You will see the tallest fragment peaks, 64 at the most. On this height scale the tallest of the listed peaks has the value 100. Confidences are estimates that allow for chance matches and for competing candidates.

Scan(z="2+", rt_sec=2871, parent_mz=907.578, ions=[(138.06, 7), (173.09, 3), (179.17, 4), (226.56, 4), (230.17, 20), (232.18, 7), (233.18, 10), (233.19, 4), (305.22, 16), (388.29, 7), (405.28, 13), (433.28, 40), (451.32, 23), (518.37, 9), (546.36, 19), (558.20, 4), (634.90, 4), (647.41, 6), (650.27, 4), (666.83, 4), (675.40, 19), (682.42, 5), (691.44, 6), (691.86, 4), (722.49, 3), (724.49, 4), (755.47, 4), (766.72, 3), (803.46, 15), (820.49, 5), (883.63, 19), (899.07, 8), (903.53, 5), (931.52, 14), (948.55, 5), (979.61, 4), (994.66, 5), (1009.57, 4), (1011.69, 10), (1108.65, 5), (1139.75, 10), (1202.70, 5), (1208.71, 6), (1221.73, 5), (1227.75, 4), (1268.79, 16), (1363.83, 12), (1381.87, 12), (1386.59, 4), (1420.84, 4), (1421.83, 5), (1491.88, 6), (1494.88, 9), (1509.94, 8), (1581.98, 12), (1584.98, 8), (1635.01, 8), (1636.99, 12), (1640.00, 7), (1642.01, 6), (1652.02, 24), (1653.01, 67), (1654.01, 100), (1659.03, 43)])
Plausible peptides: {"(tmtpro)-QIEQQK(tmtpro)K(tmtpro)": "very high, 99%"}
Formula: C62[13C]21H143N15[15N]6O22
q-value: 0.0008
Precursor neutral mass: 1813.141 Da
Marked peaks:
- y1+, 451.32
- y2+, 883.63
- y3+, 1011.69
- y4+, 1139.75
- y5+, 1268.79
- y5++, 634.90
- y6+, 1381.87
- y6++, 691.44
- b1+, 433.28
- b2+, 546.36
- b3+, 675.40
- b4+, 803.46
- b5+, 931.52
- b6+, 1363.83
- b6++, 682.42
- y3-NH3+, 994.66
- a1+, 405.28
- a2+, 518.37
- a3+, 647.41
- a5+, 903.53
- p-NH3++, 899.07
- whole tag, 305.22

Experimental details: The sample material stems from Mus musculus. Experimental condition: run type: fraction series; material: hippocampus; fraction: 6. Protease used: trypsin. MS/MS on Orbitrap Exploris 480, fragmentation by HCD.